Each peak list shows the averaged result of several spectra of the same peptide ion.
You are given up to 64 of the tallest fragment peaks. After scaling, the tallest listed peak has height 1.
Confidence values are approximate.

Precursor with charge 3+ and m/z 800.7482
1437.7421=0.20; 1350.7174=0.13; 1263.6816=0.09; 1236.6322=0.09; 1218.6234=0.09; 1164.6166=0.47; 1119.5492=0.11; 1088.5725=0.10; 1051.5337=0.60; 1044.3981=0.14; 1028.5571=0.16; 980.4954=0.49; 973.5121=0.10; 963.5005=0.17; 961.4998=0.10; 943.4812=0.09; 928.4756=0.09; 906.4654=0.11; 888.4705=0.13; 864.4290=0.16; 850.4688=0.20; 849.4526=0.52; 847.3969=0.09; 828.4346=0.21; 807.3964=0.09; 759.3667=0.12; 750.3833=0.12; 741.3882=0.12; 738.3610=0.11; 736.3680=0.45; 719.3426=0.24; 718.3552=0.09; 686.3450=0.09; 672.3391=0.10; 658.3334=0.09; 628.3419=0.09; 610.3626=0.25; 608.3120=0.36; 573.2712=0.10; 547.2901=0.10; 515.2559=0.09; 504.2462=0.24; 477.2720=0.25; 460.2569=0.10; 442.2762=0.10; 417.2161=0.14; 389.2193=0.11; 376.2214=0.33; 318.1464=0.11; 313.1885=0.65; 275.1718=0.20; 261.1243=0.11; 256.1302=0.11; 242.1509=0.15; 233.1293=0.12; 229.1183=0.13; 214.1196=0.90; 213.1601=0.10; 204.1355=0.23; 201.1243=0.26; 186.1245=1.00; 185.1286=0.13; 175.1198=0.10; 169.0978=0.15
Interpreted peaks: [(204.1355, "y2"), (275.1718, "y3"), (376.2214, "y4"), (477.2720, "y5"), (608.3120, "y6"), (736.3680, "y7"), (849.4526, "y8"), (980.4954, "y9"), (1051.5337, "y10"), (1164.6166, "y11"), (1263.6816, "y12"), (1350.7174, "y13"), (1437.7421, "y14"), (214.1196, "b2"), (313.1885, "b3"), (460.2569, "b4"), (547.2901, "b5"), (864.4290, "b8"), (963.5005, "b9"), (1236.6322, "b12"), (718.3552, "y7-H2O"), (719.3426, "y7-NH3"), (847.3969, "b8-NH3"), (1119.5492, "b11-H2O"), (1218.6234, "b12-H2O"), (186.1245, "a2"), (185.1286, "int. LA"), (213.1601, "int. VL"), (233.1293, "int. PY-CO"), (242.1509, "int. LQ"), (261.1243, "int. PY"), (318.1464, "int. PYG"), (417.2161, "int. PYGV"), (504.2462, "int. PYGVS"), (850.4688, "y8 isotope")]
Best hit: NVVFSPYGVSSVLAMLQMTTAGK
Chance of being right: 0.99
Share of listed intensity explained: 72% | Cleavages seen: 18 of 22 | Organism: Mus musculus

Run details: Sample origin: Mus musculus. Acquired with HCD fragmentation.